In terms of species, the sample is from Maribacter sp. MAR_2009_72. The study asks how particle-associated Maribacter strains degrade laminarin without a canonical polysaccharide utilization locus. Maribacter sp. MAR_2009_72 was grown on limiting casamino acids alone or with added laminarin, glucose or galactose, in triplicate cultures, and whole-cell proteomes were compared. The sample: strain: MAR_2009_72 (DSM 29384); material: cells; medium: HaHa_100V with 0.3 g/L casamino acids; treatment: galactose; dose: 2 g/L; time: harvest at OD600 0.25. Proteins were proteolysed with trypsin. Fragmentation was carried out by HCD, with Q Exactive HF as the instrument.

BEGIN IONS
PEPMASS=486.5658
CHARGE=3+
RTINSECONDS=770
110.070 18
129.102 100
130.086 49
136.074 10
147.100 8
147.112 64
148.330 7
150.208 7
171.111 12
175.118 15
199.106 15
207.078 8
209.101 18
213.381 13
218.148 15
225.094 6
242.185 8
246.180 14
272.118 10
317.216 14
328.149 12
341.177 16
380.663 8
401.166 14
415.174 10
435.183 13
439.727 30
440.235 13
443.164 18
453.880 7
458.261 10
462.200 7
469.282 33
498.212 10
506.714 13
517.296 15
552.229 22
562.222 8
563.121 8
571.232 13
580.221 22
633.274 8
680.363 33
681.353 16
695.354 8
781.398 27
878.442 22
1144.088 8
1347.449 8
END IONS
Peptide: M(ox)SHAHPTYAEAVK
Conf.: confident
Modified residues: oxidation on M1 | Monoisotopic mass: 1456.6769 Da | Explained intensity: 70% | Neutral mass: 1456.676 Da
Matched peaks:
y1 147.112
y2 246.180
y3 317.216
y5 517.296
y6 680.363
y7 781.398
y8 878.442
y8++ 439.727
b4 443.164
b5 580.221
b9++ 506.714
b10++ 571.232
y1-H2O 129.102
y1-NH3 130.086
b5-H2O 562.222
b7-H2O++ 380.663
b8-H2O++ 462.200
a2 207.078
a4 415.174
a5 552.229
AV internal 171.111
PT internal 199.106
HA internal 209.101
SH internal 225.094
YAEA internal 435.183
H immonium 110.070
Y immonium 136.074